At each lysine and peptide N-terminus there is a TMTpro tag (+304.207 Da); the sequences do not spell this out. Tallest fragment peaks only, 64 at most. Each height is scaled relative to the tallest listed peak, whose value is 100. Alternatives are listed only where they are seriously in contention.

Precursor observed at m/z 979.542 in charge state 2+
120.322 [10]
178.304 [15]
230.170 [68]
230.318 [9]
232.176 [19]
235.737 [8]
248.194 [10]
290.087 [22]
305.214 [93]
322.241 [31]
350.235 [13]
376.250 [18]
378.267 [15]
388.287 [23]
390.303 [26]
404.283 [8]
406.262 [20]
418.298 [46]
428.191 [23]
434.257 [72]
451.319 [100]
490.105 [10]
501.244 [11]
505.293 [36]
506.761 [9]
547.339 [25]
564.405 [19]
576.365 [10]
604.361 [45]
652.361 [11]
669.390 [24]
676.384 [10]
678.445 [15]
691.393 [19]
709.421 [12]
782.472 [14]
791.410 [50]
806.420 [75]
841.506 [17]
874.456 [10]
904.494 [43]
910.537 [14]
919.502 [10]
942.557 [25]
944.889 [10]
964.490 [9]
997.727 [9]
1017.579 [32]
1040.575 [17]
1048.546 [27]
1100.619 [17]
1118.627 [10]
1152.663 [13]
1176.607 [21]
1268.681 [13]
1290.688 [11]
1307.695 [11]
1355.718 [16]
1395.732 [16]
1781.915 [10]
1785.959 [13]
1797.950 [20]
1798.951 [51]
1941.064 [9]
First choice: EAVSDLEQLW(diox)K 90%
PTMs: dioxidation on W10
Chemical formula: C75[13C]14H142N16[15N]4O28
Intensity explained: 40%
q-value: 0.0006
From protein: Signal recognition particle subunit SRP72 (Srp72, F8VQC1)
Measured neutral mass: 1957.069 Da
Identified fragments: 305.214 cleaved tag | 406.262 a1 | 434.257 b1 | 451.319 y1 | 505.293 b2 | 576.365 a3 | 604.361 b3 | 652.361 y2-NH3 | 669.390 y2 | 691.393 b4 | 782.472 y3 | 806.420 b5 | 910.537 y4 | 919.502 b6 | 1048.546 b7 | 1152.663 y6 | 1176.607 b8

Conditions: Derived from Mus musculus. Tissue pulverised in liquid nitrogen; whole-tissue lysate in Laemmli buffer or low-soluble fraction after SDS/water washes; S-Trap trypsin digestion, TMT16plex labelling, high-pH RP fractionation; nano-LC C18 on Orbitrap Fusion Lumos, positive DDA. The sample: strain: C57BL/6J; genotype: wild type; mixed in run: ages 6, 15, 24 and 30 months. Digestion was done with trypsin. Spectra from Orbitrap Fusion Lumos.